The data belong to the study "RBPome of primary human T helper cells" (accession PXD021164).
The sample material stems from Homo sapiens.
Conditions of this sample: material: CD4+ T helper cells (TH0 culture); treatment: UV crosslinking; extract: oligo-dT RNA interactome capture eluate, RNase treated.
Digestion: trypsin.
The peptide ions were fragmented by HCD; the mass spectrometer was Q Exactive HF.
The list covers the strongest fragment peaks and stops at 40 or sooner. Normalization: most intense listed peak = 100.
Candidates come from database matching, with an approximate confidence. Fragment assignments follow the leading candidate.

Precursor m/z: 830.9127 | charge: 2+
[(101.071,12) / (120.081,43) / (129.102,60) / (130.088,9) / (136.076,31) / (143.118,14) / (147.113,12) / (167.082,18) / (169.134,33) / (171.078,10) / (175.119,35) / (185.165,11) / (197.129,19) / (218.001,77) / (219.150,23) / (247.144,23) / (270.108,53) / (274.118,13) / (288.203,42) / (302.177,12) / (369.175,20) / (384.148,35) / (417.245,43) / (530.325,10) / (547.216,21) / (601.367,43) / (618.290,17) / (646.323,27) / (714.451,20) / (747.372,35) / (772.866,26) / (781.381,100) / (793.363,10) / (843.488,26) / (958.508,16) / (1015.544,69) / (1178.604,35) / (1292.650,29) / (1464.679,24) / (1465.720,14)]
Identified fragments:
Imm-Y 136.076
a(2) 169.134
y(1) 175.119
b(2) 197.129
int PD(+57.02) 270.108
y(2) 288.203
b(3) 369.175
y(3) 417.245
y(4) 530.325
int PD(+57.02)NY 547.216
y(5) 601.367
y(6) 714.451
y(13)-NH3(2+) 772.866
y(13)(2+) 781.381
y(7) 843.488
y(8) 958.508
y(9) 1015.544
y(10) 1178.604
y(11) 1292.650
y(12) 1464.679
Suggested sequence: VPD(+57.02)NYGDEIAIELR 90%
PTMs: carbamidomethylation on D3 | Chemical formula: C72H113N19O26 | Precursor mass error: +0.3 ppm | Bonds covered: 13 of 13 | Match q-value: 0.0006 | Neutral mass: 1659.811 Da